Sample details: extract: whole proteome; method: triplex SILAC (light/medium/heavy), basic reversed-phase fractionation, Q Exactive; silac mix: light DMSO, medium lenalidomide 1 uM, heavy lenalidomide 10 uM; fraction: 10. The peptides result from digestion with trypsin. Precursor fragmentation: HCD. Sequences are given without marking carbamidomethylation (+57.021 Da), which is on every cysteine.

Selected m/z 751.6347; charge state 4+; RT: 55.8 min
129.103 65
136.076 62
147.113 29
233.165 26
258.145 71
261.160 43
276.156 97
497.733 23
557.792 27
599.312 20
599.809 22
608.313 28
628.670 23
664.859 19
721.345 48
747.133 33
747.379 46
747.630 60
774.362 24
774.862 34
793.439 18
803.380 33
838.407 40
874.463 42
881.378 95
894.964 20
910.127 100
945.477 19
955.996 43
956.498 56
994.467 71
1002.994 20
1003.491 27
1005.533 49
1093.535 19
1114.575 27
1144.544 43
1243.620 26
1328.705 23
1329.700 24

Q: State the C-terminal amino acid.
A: K = lysine.

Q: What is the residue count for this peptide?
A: It has 24 residues.

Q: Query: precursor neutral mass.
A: The m/z less the proton mass (1.00728), all multiplied by 4, is 3002.510 Da.

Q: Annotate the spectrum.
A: {"y1 +K": 147.113, "y2 +E": 276.156, "y6": 721.345, "y7 +C": 881.378, "y8 +L": 994.467, "y8^2+": 497.733, "y9 +V": 1093.535, "y12^2+ +QYY": 774.362, "y13^2+ +K": 838.407, "y14^2+ +I": 894.964, "y15^2+ +T": 945.477, "y16^2+ +D": 1002.994, "b9": 1114.575, "b9^2+": 557.792, "b10^2+ +T": 608.313, "b11 +I": 1328.705, "b11^2+": 664.859, "b14^2+ +KQY": 874.463, "b15^2+ +Y": 955.996, "b16^2+ +V": 1005.533, "b22^3+": 910.127, "y1-18": 129.103, "y2-18": 258.145, "b10-18^2+": 599.312, "b10-17^2+": 599.809, "precursor-18^4+": 747.133, "precursor-17^4+": 747.379, "imm Y": 136.076, "precursor-17^4+ isotope": 747.630, "y12^2+ isotope": 774.862, "b15^2+ isotope": 956.498, "y16^2+ isotope": 1003.491, "b11 isotope": 1329.700}

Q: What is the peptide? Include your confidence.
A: LKREEETLDTIKQYYVLCSSRDEK - very strong